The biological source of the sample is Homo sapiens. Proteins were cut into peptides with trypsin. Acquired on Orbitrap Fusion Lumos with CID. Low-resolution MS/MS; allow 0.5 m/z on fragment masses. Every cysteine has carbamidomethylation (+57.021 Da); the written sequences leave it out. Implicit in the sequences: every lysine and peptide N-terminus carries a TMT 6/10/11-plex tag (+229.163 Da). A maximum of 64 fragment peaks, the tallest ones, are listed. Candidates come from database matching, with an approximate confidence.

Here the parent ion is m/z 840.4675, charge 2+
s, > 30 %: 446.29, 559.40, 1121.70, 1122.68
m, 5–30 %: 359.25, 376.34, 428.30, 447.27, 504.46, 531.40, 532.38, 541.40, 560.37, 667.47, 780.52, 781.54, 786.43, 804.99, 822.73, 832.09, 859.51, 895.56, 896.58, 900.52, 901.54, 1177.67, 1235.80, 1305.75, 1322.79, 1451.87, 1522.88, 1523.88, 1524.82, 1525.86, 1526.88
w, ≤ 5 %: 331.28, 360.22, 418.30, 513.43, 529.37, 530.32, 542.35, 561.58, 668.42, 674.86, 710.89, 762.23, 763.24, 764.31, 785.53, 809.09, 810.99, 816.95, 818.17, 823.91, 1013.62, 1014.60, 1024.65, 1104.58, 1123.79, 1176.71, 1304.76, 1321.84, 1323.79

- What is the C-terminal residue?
  Lysine, i.e. K.

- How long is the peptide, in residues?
  A total of 10 residues.

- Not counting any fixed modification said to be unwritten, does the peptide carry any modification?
  No modifications to list.

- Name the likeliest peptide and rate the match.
  ESIPEDLYQK
Confidence: 0.99

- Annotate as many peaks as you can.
  331.28 → a1
359.25 → b1
360.22 → b1 13C
376.34 → y1
418.30 → a2
428.30 → b2-H2O
446.29 → b2
447.27 → b2 13C
504.46 → y2
531.40 → a3
541.40 → b3-H2O
559.40 → b3
667.47 → y3
780.52 → y4
785.53 → b5
895.56 → y5
900.52 → b6
1013.62 → b7
1024.65 → y6
1104.58 → y7-NH3
1121.70 → y7
1176.71 → b8
1321.84 → y9

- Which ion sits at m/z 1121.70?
  m/z 1121.70 is identified as y7, representing the last 7 residues (PEDLYQK), charge 1+.

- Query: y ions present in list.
  y1, y2, y3, y4, y5, y6, y7 and y9.

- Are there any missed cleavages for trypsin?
  No, none.